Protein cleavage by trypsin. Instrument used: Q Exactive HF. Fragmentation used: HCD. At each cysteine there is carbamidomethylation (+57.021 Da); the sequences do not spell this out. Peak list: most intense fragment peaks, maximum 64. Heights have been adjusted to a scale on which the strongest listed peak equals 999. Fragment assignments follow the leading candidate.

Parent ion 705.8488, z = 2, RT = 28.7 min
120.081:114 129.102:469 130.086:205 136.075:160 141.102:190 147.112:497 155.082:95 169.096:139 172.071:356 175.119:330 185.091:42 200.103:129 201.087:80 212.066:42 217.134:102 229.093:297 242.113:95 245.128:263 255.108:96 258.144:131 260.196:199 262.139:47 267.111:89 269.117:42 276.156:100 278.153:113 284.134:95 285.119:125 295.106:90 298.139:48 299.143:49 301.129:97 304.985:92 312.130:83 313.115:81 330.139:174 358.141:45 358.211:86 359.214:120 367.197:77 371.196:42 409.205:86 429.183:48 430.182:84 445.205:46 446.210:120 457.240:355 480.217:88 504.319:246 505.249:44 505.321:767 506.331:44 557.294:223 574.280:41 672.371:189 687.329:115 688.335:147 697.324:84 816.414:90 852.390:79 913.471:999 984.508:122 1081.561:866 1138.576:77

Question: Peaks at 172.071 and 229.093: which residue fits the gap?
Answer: Gap of 57.022 observed, consistent with residue mass 57.021 for glycine (G).

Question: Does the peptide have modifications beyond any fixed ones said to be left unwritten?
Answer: No modifications to list.

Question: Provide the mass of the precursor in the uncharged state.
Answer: Result 1409.683 Da; calc: (m/z − 1.00728) × 2.

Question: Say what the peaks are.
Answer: 141.102 -> int(PA-28); 155.082 -> int(PG); 169.096 -> int(PA); 172.071 -> b2; 175.119 -> y1; 185.091 -> int(SP); 201.087 -> int(AE); 212.066 -> b3-17; 229.093 -> b3; 242.113 -> int(PGS); 298.139 -> int(PAE); 312.130 -> b4-18; 313.115 -> b4-17; 330.139 -> b4; 358.211 -> y3-17; 367.197 -> int(TPAP); 371.196 -> y7-18^2+; 457.240 -> y9^2+; 480.217 -> b6-18; 672.371 -> y6; 816.414 -> y8; 913.471 -> y9; 984.508 -> y10; 1081.561 -> y11

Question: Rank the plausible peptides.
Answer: NGGTPAPGSPAESLR
Chance of being right: 0.99

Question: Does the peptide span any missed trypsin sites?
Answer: None were missed.